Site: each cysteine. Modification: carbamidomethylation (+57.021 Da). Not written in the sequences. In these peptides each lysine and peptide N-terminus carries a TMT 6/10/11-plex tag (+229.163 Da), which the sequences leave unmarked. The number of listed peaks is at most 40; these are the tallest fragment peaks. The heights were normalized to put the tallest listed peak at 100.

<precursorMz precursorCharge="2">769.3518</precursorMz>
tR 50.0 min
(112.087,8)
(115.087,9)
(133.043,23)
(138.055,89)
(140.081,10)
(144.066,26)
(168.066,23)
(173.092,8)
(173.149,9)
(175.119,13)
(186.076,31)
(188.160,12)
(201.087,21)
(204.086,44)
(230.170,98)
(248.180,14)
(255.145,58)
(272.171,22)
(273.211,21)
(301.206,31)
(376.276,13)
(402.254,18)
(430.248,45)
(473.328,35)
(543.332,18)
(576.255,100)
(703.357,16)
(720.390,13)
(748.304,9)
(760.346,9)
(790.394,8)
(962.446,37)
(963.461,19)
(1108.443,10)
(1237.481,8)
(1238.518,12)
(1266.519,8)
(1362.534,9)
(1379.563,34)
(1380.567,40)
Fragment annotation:
y1 +R	175.12
y2 +P	272.17
y5 +GSC	576.26
y7 +GD	748.30
y10 +LCS	1108.44
y11 +E	1237.48
b1 +A	301.21
b2 +E	430.25
b3 +L	543.33
b4 +C	703.36
b5 +S	790.39
b7 +GD	962.45
b10 +GSC	1266.52
y2-NH3	255.15
a1	273.21
a2	402.25
prec-H2O^2	760.35
immonium R-NH3	112.09
immonium C(cam)	133.04
tag ion	230.17
Ranked matches:
#1 AELCSGDGSCPR [99%]
Mods: only the fixed ones
Elemental formula: C57[13C]4H101N18[15N]O23S2
Matched intensity: 54%
Cleavages seen: 8 of 11
Source protein: WAP domain-containing protein (F6VSH5)
Residues: 32-43
Order not fixed by the main ion series: G6-D7, G8-C10

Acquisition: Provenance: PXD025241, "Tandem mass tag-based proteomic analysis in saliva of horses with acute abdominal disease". Sampled organism(s): Equus caballus. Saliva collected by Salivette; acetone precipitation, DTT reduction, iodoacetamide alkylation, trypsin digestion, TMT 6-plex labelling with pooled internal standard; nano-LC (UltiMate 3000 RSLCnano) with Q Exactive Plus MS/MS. Sample details: material: saliva; mixed conditions: acute abdominal disease and healthy horses with pooled internal standard. The peptides result from digestion with trypsin. MS used: Q Exactive Plus.